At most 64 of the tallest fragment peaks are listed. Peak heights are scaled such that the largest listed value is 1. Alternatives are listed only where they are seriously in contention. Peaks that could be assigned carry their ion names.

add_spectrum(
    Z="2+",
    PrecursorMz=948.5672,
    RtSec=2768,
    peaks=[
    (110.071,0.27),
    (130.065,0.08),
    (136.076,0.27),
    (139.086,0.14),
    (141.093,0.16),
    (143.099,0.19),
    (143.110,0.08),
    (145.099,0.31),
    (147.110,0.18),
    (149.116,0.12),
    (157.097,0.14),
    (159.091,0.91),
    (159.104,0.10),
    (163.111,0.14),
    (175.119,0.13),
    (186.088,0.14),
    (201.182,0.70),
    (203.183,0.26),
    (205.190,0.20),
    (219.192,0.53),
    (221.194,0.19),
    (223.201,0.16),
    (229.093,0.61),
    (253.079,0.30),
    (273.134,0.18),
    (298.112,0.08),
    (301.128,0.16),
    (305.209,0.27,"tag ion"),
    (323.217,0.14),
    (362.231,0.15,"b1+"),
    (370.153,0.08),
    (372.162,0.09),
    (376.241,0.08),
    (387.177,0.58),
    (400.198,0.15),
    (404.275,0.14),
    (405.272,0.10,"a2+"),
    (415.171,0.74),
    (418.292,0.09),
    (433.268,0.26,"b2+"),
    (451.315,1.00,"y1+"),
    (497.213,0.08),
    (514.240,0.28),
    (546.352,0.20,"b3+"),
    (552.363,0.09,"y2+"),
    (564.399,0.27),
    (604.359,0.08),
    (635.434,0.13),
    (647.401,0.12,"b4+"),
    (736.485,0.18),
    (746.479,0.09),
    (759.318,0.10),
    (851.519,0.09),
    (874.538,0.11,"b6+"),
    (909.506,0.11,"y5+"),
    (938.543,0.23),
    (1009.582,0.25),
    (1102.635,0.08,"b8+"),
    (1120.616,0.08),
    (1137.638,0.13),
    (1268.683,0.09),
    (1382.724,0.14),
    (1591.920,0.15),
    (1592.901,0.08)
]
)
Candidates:
1) [iTRAQ8plex]-GAITVQLDELTK[iTRAQ8plex] - confident
Chemical formula: C70[13C]14H146N20[15N]2O26; Monoisotopic mass: 1895.1189 Da; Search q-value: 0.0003; Taxon: Penaeus vannamei; Measured neutral mass: 1895.120 Da

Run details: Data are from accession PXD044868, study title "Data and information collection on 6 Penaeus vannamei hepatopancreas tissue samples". Species: Penaeus vannamei. Experimental condition: material: hepatopancreas; treatment: white spot syndrome virus infection; time: 12 h post infection. Protease for the digest: trypsin. Tandem mass spectra were obtained on Q Exactive HF.